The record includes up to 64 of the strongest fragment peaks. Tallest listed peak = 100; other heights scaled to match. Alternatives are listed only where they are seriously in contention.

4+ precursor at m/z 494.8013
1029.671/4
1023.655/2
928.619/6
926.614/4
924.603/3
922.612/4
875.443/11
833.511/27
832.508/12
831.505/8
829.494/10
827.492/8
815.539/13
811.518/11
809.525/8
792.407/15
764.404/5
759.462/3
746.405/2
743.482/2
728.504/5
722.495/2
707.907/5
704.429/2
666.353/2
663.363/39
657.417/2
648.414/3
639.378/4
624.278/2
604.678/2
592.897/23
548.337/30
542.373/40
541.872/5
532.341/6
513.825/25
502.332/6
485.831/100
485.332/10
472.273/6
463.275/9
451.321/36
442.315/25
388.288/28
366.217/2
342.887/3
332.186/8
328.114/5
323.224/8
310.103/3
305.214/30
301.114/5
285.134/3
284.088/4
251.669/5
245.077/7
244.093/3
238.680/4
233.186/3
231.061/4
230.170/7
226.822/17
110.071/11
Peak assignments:
- y1 +K[+304.2071], 451.321
- y2²⁺ +K[+304.2071], 442.315
- y3²⁺ +S, 485.831
- y4²⁺ +L, 542.373
- y5²⁺ +T, 592.897
- y6²⁺ +E, 657.417
- b2 +K[+304.2071]D, 548.337
- b3 +D, 663.363
- b3²⁺, 332.186
- b4 +E, 792.407
- y6-H2O²⁺, 648.414
- b5-H2O, 875.443
- int. DD, 231.061
- int. DE, 245.077
- tag ion, 305.214
Peptide call: K[+304.2071]DDETLSK[+304.2071]K[+304.2071] (very likely)
Modified residues: a TMTpro tag on K1, a TMTpro tag on K8 and a TMTpro tag on K9 | Calculated mass: 1975.1771 Da | Error: -0.5 ppm | Cleavages seen: 7 of 8 | Residues whose order the peaks leave open: K1-D2

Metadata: The digest was prepared with trypsin. The data come from Orbitrap Fusion Lumos.